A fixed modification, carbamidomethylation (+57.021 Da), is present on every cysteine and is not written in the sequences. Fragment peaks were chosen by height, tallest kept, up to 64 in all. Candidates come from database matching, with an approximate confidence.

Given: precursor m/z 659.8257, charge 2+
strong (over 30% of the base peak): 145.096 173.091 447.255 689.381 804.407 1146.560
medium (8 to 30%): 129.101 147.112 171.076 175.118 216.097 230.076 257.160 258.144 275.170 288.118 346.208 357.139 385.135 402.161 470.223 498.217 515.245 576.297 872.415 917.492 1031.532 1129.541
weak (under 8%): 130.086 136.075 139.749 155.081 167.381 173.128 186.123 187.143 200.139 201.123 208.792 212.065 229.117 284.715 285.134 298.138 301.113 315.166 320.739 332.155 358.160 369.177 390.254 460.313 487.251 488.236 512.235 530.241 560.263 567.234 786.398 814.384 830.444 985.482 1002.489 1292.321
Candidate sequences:
  TADNIDLETAQK	0.99
Formula: C54H91N15O23
Matched intensity: 76%
Backbone bonds with an ion: 10 of 11
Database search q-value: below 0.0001
Protein match: Alpha-2-macroglobulin domain protein (Fjoh_1529, A5FJR3)
Location: 163-174
Taxon: Flavobacterium johnsoniae
Stretches of unproven order: T1-A2
Ions assigned: 147.112 (y1 +K), 275.170 (y2 +Q), 346.208 (y3 +A), 447.255 (y4 +T), 576.297 (y5 +E), 689.381 (y6 +L), 804.407 (y7 +D), 917.492 (y8 +I), 1031.532 (y9 +N), 1146.560 (y10 +D), 173.091 (b2 +TA), 288.118 (b3 +D), 402.161 (b4 +N), 515.245 (b5 +I), 129.101 (y1-H2O), 130.086 (y1-NH3), 257.160 (y2-H2O), 258.144 (y2-NH3), 786.398 (y7-H2O), 1129.541 (y10-NH3), 155.081 (b2-H2O), 385.135 (b4-NH3), 498.217 (b5-NH3), 145.096 (a2), 487.251 (a5), 201.123 (int(ID-CO)), 229.117 (int(ID)), 230.076 (int(DN)), 301.113 (int(ADN)), 358.160 (int(DLE))

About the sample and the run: This sample is of Flavobacterium johnsoniae UW101 origin. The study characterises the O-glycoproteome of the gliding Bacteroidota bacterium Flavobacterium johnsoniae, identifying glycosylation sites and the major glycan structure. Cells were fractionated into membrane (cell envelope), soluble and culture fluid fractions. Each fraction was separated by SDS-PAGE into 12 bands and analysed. Experimental condition: strain: UW101; extract: SDS-PAGE gel bands, trypsin digest. Proteolytic enzyme: trypsin. Mass spectrometer used: Orbitrap Fusion Lumos.